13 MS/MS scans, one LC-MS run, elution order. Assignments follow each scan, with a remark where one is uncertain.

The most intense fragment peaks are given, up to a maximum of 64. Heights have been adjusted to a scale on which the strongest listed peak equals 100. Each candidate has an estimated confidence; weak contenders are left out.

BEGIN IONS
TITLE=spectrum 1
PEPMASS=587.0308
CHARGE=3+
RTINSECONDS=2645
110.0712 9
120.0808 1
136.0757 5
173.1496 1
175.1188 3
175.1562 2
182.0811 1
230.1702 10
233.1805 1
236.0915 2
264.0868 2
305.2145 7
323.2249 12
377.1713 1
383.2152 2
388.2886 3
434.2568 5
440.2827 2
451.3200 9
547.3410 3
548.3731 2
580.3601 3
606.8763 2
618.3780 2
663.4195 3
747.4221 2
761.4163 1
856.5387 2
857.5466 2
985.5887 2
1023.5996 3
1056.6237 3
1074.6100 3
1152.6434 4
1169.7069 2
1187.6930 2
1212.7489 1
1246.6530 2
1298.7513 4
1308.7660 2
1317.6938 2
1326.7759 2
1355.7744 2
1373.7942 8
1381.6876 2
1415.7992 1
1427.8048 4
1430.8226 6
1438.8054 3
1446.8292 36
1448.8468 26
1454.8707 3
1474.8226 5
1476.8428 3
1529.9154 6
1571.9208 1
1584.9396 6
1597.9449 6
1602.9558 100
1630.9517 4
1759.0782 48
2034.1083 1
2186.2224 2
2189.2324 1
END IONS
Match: [TMTpro]-ELAEK[TMTpro]EK[TMTpro]
Certainty: 85%
Modified residues: a TMTpro tag on the N-terminus, a TMTpro tag on K5 and a TMTpro tag on K7; Formula: C60[13C]21H138N12[15N]6O23
Fragment annotation:
1759.08 p
451.32 y1
305.21 whole tag
434.26 b1
663.42 y6²⁺
580.36 y2
547.34 b2
747.42 b4
618.38 b3
1308.77 b6
606.88 y5²⁺
1212.75 y5

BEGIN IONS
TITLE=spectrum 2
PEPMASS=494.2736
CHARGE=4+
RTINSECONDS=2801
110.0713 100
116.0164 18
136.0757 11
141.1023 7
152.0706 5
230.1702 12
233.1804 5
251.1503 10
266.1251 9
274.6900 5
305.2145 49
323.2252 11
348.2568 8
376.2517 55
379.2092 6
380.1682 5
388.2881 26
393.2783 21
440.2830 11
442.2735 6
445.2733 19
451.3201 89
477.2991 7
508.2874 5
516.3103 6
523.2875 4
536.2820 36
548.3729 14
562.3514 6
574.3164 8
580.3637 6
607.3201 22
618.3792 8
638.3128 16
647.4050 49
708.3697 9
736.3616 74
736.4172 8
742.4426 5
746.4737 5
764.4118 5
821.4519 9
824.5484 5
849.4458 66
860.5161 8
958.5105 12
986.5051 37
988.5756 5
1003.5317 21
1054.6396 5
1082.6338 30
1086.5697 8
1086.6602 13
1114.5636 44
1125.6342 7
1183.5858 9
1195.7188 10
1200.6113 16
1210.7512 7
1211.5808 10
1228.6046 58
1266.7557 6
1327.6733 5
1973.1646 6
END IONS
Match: [TMTpro]-AC[Carbamidomethyl]AELHQNVN[Ammonia-loss]VK[TMTpro]
Certainty: 75%
Fragment annotation:
110.07 immonium H
451.32 y1
736.36 b4
849.45 b5
1228.60 b8
376.25 b1
305.21 whole tag
647.41 y3
1114.56 b7
986.51 b6
536.28 b2
607.32 b3
1200.61 a8
958.51 a6
251.15 internal-LH
1211.58 b8-NH3
708.37 a4
266.13 internal-HQ
821.45 a5
348.26 a1
1086.57 a7
860.52 y5
1125.63 y7
379.21 internal-LHQ
380.17 internal-HQN
746.47 y4
1327.67 b9
988.58 y6
508.29 a2

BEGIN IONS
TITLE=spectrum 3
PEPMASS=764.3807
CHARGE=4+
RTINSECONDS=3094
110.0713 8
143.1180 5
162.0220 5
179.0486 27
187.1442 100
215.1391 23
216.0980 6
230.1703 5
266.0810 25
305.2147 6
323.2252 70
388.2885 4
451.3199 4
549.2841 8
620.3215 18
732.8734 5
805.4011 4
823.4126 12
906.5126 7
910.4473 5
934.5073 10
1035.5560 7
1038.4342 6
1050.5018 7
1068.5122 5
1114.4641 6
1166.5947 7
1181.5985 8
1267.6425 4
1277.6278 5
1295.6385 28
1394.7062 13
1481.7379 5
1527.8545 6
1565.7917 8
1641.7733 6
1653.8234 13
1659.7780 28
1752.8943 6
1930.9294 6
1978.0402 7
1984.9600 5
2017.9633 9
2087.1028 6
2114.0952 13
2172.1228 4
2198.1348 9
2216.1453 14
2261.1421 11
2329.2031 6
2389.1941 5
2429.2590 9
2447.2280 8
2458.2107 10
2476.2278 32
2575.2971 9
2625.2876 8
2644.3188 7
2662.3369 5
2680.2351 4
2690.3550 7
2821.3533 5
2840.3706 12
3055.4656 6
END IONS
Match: [TMTpro]-DSPSTSRQSPANGHSSTNNSVSIYVR as its M+2 isotope
Certainty: 55%
Fragment annotation:
2261.14 y21
1181.60 y22²⁺
110.07 immonium H
1035.56 b7
1984.96 b17-NH3

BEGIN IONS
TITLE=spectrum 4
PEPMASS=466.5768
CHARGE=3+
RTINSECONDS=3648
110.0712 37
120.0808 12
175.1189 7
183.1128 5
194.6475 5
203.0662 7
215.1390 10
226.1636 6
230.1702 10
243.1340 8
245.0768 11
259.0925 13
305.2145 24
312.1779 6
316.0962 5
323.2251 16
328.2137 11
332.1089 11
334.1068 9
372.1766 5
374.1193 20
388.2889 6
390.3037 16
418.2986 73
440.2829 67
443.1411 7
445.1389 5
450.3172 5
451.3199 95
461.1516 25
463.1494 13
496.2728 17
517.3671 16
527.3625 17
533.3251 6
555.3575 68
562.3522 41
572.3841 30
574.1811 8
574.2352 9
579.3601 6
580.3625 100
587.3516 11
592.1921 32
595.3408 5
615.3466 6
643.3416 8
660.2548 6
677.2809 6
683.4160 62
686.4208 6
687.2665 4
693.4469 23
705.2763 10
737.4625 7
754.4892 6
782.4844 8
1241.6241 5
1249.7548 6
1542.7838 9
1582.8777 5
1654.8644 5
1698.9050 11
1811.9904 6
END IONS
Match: MSDEEILEK[TMTpro]
Certainty: 99%
Modified residues: a TMTpro tag on K9; Formula: C53[13C]7H101N11[15N]2O22S; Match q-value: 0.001; Protein: Serine/threonine-protein kinase PAK 1 (Pak1, P35465); Organism: Rattus norvegicus
Fragment annotation:
580.36 y2
451.32 y1
562.35 y2-H2O
592.19 b5
461.15 internal-SDEE
305.21 whole tag
693.45 y3
374.12 internal-DEE
463.15 b4
332.11 internal-SDE
705.28 b6
334.11 b3
574.18 b5-H2O
226.16 y1²⁺
677.28 a6
445.14 b4-H2O
372.18 internal-EEI
316.10 b3-H2O
687.27 b6-H2O

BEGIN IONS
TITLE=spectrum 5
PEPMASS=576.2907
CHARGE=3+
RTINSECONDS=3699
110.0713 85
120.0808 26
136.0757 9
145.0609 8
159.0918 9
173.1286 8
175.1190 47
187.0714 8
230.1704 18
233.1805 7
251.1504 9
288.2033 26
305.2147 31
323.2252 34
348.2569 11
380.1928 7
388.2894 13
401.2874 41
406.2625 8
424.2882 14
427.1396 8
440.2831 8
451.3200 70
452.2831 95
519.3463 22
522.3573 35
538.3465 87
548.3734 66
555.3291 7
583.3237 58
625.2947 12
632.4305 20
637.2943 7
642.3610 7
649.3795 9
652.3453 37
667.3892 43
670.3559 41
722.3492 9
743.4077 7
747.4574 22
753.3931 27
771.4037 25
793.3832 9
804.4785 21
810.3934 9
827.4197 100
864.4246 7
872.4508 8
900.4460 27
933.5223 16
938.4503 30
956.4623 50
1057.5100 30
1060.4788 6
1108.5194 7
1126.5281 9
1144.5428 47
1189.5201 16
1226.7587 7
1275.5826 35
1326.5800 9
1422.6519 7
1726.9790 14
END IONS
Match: [TMTpro]-FMSTEC[Carbamidomethyl]EHLIR
Certainty: 99%
Modified residues: a TMTpro tag on the N-terminus and carbamidomethylation on C6; Formula: C68[13C]7H120N18[15N]2O22S2; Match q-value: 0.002; Protein: Serine/threonine-protein kinase SIK3 (Sik3, M0RD40); Organism: Rattus norvegicus; Peptide ends: one end was not made by the enzyme
Fragment annotation:
827.42 y6
452.28 b1
538.35 y4
110.07 immonium H
583.32 b2
956.46 y7
1144.54 y9
175.12 y1
667.39 y5
401.29 y3
670.36 b3
652.35 b3-H2O
1275.58 y10
305.21 whole tag
938.45 y7-H2O
1057.51 y8
900.45 b5
753.39 b4-H2O
120.08 immonium F
288.20 y2
771.40 b4
1189.52 b7
424.29 a1
251.15 internal-HL
649.38 y5-H2O
810.39 y6-NH3
1326.58 b8
1126.53 y9-H2O
872.45 a5
427.14 internal-C[Carbamidomethyl]EH
555.33 a2
642.36 a3
743.41 a4
380.19 internal-EHL
1060.48 b6

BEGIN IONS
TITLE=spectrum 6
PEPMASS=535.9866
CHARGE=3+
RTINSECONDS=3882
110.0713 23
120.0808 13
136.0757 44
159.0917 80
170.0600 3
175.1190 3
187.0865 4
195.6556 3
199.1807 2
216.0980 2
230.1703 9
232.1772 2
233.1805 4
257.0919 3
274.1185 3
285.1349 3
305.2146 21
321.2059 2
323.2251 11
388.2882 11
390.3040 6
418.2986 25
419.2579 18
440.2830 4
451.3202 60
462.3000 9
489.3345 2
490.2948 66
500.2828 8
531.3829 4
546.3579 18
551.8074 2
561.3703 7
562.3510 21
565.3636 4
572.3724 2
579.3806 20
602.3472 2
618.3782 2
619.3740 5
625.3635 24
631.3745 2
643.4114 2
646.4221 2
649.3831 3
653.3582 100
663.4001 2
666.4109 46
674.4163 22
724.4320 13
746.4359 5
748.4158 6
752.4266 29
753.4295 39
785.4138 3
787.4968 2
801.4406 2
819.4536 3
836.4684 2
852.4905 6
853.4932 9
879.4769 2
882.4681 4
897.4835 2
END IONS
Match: [TMTpro]-IQQIAEGE[Dehydrated]K[TMTpro]
Certainty: 90%
Modified residues: a TMTpro tag on the N-terminus, dehydration on E8 and a TMTpro tag on K9; Formula: C59[13C]14H122N14[15N]4O21; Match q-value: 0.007; Protein: Flotillin-2 (Flot2, Q9Z2S9); Organism: Rattus norvegicus
Fragment annotation:
451.32 y1
418.30 b1
674.42 b3
562.35 y2
305.21 whole tag
546.36 b2
748.42 y4
390.30 a1
619.37 y3
819.45 y5
801.44 y5-H2O
602.35 y3-NH3
787.50 b4
646.42 a3

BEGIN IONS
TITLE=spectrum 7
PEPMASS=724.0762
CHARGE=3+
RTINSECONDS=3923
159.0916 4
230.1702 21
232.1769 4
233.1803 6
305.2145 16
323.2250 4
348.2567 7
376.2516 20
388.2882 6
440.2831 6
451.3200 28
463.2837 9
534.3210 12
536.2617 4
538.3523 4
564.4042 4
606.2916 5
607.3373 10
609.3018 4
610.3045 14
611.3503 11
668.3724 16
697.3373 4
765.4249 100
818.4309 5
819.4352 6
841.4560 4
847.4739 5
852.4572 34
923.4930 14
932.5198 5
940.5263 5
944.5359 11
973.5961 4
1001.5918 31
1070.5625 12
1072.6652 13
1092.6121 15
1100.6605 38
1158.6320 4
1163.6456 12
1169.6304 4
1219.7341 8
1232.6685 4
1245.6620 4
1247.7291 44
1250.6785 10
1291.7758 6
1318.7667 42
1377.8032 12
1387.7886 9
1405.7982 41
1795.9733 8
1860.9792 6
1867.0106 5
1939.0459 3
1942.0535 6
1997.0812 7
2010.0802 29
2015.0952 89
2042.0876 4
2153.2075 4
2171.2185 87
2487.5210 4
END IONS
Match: [TMTpro]-QSSPNLQVSSDGTLK[TMTpro] as its M+1 isotope
Certainty: 40%
Fragment annotation:
451.32 y1
305.21 whole tag
1092.61 y8-H2O
607.34 b3
819.44 b5+i
818.43 b5
564.40 y2
1158.63 b8

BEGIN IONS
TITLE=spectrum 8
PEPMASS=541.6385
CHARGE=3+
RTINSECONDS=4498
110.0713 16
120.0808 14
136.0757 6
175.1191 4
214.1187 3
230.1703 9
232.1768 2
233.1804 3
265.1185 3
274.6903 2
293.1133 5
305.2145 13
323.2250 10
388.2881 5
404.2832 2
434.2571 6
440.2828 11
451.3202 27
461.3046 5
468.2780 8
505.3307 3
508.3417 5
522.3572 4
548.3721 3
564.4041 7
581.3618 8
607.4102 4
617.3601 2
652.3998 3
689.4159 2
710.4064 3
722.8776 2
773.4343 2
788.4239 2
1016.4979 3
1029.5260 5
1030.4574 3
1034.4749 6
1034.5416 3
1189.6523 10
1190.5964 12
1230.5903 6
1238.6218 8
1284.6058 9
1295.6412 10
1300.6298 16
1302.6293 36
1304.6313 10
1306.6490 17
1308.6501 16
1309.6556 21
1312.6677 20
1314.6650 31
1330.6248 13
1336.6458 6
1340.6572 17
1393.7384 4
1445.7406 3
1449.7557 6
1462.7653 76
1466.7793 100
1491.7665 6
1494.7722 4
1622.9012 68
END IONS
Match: [TMTpro]-EIGNFEVGK[TMTpro] with a sodium ion in place of a proton (+21.982 Da); the site is not settled
Certainty: 35%
Also possible: [TMTpro]-YLENQYGK[TMTpro] - 10%
Fragment annotation (first sequence):
1622.90 p
451.32 y1
120.08 immonium F
305.21 whole tag
1189.65 y8
434.26 b1
508.34 y2
607.41 y3
1016.50 b6

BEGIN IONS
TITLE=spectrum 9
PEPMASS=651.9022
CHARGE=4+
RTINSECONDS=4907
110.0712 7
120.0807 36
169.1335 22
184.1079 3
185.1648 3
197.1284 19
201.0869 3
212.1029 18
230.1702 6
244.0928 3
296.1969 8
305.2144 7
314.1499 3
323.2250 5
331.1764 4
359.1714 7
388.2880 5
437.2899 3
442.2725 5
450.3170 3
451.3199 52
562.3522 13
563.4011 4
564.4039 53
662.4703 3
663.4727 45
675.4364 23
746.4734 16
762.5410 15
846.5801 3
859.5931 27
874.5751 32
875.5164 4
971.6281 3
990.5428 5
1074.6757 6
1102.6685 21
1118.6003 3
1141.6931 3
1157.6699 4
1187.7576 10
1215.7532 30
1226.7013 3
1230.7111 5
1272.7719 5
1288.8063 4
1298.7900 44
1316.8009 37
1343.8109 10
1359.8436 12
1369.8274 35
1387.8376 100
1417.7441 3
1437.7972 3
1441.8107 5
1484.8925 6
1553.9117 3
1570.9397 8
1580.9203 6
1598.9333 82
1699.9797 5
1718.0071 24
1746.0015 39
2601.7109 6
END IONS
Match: [TMTpro]-HK[TMTpro]PMLTAPNFPVVIK[TMTpro]
Certainty: 99%
Modified residues: a TMTpro tag on the N-terminus, a TMTpro tag on K2 and a TMTpro tag on K15; Formula: C104[13C]21H205N23[15N]6O27S; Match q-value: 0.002; Protein: Synapsin-3 (Syn3, O70441); Organism: Rattus norvegicus; Peptide ends: one end was not made by the enzyme
Fragment annotation:
1387.84 b7
1598.93 b9
564.40 y2
451.32 y1
663.47 y3
1298.79 b6-H2O
1746.00 b10
1316.80 b6
120.08 immonium F
1369.83 b7-H2O
874.58 b2
1215.75 b5
859.59 y5
1718.01 a10
169.13 internal-PV-CO
1102.67 b4
197.13 internal-PV
212.10 internal-PN
762.54 y4
1359.84 a7
1187.76 a5
296.20 internal-PVV
1570.94 a9
359.17 internal-PNF
305.21 whole tag
110.07 immonium H
1484.89 b8
1074.68 a4
1580.92 b9-H2O
442.27 b1
1288.81 y9
184.11 internal-PN-CO
971.63 b3
846.58 a2

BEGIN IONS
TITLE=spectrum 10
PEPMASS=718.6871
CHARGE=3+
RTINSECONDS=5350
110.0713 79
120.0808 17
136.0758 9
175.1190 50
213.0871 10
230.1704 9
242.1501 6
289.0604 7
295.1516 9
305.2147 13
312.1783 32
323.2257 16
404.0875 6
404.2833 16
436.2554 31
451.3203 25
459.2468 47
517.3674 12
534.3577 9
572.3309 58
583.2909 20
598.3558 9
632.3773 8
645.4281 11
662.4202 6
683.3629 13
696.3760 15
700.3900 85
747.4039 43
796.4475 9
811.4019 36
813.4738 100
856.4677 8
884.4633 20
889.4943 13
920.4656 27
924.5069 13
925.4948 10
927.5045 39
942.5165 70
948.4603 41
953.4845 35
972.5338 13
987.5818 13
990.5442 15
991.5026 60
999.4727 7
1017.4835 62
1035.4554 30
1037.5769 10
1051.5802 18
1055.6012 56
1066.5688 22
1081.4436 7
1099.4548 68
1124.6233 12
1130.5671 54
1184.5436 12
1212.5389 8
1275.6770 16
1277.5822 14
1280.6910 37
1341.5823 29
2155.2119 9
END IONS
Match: [TMTpro]-MM[Oxidation]LDHC[Trioxidation]LELQLFHR
Certainty: 90%
Modified residues: a TMTpro tag on the N-terminus, oxidation on M2 and trioxidation on C6; Formula: C86[13C]7H149N23[15N]2O27S3; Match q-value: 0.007
Fragment annotation:
813.47 y6
700.39 y5
110.07 immonium H
942.52 y7
1099.45 b6
572.33 y4
1055.60 y8
175.12 y1
459.25 y3
747.40 b4-CH4SO
948.46 b5
811.40 b4
312.18 y2
436.26 b1
1035.46 b6-CH4SO
1341.58 b8
920.47 a5
583.29 b2
884.46 b5-CH4SO
120.08 immonium F
696.38 b3
1277.58 b8-CH4SO
305.21 whole tag
683.36 y5-NH3
924.51 y7-H2O
1184.54 a7
925.49 y7-NH3
796.45 y6-NH3
295.15 y2-NH3
632.38 b3-CH4SO
1212.54 b7
1081.44 b6-H2O
289.06 internal-HC[Trioxidation]
242.15 internal-LQ
404.09 internal-DHC[Trioxidation]

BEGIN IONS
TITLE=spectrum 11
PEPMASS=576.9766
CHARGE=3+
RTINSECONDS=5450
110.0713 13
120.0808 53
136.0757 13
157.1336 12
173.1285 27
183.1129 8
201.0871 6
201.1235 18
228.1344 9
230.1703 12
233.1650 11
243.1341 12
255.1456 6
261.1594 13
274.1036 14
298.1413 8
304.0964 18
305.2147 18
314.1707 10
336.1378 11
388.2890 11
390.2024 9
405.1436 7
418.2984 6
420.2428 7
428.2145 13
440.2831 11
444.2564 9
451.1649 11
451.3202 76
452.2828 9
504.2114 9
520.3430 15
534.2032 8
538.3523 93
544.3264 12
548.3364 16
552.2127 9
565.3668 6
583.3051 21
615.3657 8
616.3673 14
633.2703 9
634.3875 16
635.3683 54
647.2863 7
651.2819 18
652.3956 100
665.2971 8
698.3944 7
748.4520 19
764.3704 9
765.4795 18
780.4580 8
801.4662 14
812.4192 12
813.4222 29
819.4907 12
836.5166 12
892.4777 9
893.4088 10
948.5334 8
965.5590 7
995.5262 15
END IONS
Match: VTDGMFLEALNSK[TMTpro]
Certainty: 99%
Modified residues: a TMTpro tag on K13; Formula: C70[13C]7H126N16[15N]2O24S; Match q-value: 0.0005; Protein: Unconventional myosin-Id (Myo1d, Q63357); Organism: Rattus norvegicus
Fragment annotation:
652.40 y3
538.35 y2
451.32 y1
635.37 y3-NH3
120.08 immonium F
173.13 a2
748.45 y4-NH3
305.21 whole tag
765.48 y4
651.28 b6
201.12 b2
304.10 internal-DGM
634.39 y3-H2O
520.34 y2-H2O
274.10 internal-TDG
261.16 internal-FL
428.21 internal-EALN
819.49 y5-NH3
243.13 internal-LE
836.52 y5
336.14 internal-GMF
451.16 internal-DGMF
233.17 internal-FL-CO
314.17 internal-LEA
893.41 b8
633.27 b6-H2O
764.37 b7
390.20 internal-FLE
504.21 b5
228.13 internal-LN
298.14 b3-H2O
948.53 y6-NH3
183.11 b2-H2O
405.14 internal-TDGM
965.56 y6
201.09 internal-EA

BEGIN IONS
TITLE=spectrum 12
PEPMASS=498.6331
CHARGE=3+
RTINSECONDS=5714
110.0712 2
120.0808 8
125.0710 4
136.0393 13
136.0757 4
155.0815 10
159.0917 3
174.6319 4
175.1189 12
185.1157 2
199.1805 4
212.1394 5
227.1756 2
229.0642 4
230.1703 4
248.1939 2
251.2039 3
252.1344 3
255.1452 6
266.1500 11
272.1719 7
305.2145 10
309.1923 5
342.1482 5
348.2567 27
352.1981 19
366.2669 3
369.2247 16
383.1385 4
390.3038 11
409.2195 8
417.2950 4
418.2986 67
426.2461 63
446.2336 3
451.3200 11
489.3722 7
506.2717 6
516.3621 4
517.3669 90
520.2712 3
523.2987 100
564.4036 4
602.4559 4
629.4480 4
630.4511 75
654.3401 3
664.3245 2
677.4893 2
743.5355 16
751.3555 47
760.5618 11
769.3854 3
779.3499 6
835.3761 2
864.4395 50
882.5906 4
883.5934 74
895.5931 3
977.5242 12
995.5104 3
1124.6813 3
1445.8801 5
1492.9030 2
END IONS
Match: [TMTpro]-LVLLN[Ammonia-loss]MPGPPR
Certainty: 90%
Modified residues: a TMTpro tag on the N-terminus and ammonia loss on N5; Formula: C63[13C]7H117N15[15N]2O16S; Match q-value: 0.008
Fragment annotation:
523.30 y5
517.37 b2
630.45 b3
418.30 b1
426.25 y4
864.44 y8
751.36 y7
352.20 y3-NH3
369.22 y3
743.54 b4
175.12 y1
977.52 y9
390.30 a1
155.08 internal-PG
305.21 whole tag
409.22 y4-NH3
489.37 a2
272.17 y2
506.27 y5-NH3
255.15 y2-NH3
342.15 internal-LN[Ammonia-loss]M
199.18 internal-LL-CO
602.46 a3
229.06 internal-N[Ammonia-loss]M
383.14 internal-N[Ammonia-loss]MPG
654.34 y6
252.13 internal-PGP
185.12 y3²⁺
227.18 internal-LL

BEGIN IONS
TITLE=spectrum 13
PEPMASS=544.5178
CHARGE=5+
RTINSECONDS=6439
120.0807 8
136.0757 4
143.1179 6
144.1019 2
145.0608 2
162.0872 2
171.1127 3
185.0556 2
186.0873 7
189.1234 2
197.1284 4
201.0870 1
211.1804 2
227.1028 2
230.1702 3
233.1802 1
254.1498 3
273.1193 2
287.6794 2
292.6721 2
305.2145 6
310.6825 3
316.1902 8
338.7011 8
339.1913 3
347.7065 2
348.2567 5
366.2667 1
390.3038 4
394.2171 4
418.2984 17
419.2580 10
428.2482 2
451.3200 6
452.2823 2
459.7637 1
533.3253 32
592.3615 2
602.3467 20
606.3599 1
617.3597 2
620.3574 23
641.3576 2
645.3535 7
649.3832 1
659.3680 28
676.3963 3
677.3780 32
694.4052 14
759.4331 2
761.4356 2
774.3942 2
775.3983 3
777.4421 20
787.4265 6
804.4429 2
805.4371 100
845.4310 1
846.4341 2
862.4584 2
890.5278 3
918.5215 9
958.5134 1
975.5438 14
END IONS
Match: [TMTpro]-LGSGEGLIIVK[TMTpro]M[Oxidation]N[Deamidated]SGGEK[TMTpro]
Certainty: 20%
Also possible: [TMTpro]-LGSGEGLIIVK[TMTpro]M[Oxidation]NSGGEK[TMTpro] as its M+1 isotope - 20%
Fragment annotation (first sequence):
805.44 b6
677.38 y4-NH3
620.36 y3-NH3
777.44 a6
418.30 b1
694.41 y4
918.52 b7
338.70 y4-H2O²⁺
787.43 b6-H2O
305.21 whole tag
451.32 y1
143.12 internal-GL-CO
390.30 a1
171.11 internal-GL
676.40 y4-H2O
310.68 y3-NH3²⁺
339.19 y4-NH3²⁺
890.53 a7
347.71 y4²⁺
145.06 internal-GS

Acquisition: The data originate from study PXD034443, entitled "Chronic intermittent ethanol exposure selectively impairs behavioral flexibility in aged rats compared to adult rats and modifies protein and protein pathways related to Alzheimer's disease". Origin (species): Rattus norvegicus. Experimental condition: material: hippocampus; time: young adult (8 weeks old at start); tmt mix: ethanol gavage and water gavage rats; fraction: 1. Proteins were digested with trypsin. Which instrument? Q Exactive HF.